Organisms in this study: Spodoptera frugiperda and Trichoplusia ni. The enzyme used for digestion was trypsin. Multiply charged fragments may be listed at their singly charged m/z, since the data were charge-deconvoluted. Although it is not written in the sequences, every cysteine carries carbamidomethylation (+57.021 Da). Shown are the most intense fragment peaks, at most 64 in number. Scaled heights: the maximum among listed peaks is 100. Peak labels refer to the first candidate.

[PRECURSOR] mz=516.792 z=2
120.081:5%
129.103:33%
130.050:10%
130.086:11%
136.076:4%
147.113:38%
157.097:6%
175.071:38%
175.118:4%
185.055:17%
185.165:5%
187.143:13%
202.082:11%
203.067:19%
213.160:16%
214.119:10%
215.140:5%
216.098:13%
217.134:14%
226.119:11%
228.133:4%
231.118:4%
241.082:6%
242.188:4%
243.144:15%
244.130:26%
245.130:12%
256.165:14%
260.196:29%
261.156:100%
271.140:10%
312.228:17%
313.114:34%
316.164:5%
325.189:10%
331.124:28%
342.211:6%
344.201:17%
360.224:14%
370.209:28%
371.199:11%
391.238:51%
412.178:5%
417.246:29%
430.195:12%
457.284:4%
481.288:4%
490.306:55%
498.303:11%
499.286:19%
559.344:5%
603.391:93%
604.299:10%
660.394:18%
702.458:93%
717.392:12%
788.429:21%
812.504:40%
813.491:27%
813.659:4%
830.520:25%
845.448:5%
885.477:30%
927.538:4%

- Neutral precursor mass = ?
  The value is 1031.569 Da, the product of (m/z − 1.00728) and 2.

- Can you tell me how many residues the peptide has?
  The peptide has 9 residues.

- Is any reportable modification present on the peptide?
  Negative.

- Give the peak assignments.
  603.39 [y5]; 702.46 [y6]; 490.31 [y4]; 391.24 [y3]; 175.07 [a2]; 147.11 [y1]; 313.11 [b3-H2O]; 129.10 [y1-H2O]; 260.20 [y2]; 331.12 [b3]; 813.49 [y7-NH3]; 830.52 [y7]; 203.07 [b2]; 344.20 [int(IVM)]; 312.23 [int(VIV)]; 185.06 [b2-H2O]; 213.16 [int(VI)]; 216.10 [int(SQ)]; 245.13 [int(ML)]; 430.20 [b4]; 130.09 [y1-NH3]; 185.17 [int(VI-CO)]; 412.18 [b4-H2O]; 228.13 [int(QV)]; 231.12 [int(VM)]; 457.28 [int(IVML)]; 242.19 [y2-H2O]

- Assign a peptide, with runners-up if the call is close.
  DSQVIVMLK (very high)

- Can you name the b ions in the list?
  b2, b3 and b4.

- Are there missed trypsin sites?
  No.